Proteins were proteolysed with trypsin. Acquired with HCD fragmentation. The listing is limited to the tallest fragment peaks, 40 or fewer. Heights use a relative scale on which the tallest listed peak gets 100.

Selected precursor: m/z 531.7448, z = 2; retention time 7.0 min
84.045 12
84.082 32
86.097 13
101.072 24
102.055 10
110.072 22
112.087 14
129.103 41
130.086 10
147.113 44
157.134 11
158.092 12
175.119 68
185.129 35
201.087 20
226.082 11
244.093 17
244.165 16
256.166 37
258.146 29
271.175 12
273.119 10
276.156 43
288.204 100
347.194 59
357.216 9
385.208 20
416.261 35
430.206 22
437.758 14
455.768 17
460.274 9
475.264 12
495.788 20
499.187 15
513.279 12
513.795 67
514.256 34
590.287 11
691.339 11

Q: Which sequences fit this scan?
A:
  ENQTDTAQR (0.99)

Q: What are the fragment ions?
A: immonium E-H2O 84.045; immonium Q 101.072; a1 102.055; immonium R-NH3 112.087; y1-NH3 158.092; y1 175.119; b2-H2O 226.082; b2 244.093; y4 475.264; y5 590.287; y6 691.339

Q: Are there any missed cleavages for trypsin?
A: No, none.